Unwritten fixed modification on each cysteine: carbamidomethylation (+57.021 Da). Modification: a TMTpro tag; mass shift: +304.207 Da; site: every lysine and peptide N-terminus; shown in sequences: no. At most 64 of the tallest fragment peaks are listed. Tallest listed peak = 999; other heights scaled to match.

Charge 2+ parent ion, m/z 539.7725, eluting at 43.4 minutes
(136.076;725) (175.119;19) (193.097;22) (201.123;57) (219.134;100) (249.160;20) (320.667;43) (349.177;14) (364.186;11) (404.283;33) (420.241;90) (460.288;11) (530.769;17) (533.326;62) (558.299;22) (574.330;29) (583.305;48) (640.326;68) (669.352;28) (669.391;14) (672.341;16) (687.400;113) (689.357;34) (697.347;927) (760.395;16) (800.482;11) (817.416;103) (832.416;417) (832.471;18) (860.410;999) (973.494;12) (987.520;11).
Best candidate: DYGGYLS
Confidence in the match: 99%
Calculated monoisotopic mass: 1077.5303 Da
Explained intensity: 85%
Bonds covered: 6 of 6
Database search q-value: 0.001
Organism: Mus musculus
Peptide ends: one end was not made by the enzyme
Order not fixed by the main ion series: none
Fragment ions: b5+ (860.41); b4+ (697.35); imm Y (136.08); a5+ (832.42); y2+ (219.13); b1+ (420.24); b3+ (640.33); y2-H2O+ (201.12); b2+ (583.31); a4+ (669.35); parent-H2O++ (530.77); b6+ (973.49); y3-H2O+ (364.19)

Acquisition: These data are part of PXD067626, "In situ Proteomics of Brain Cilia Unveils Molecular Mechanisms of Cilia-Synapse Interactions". Sampled organism(s): Mus musculus. Recorded for this sample: extract: streptavidin-enriched biotinylated proteins; fraction: fraction 3. The peptides come from proteins digested with trypsin. Fragmentation was carried out by HCD.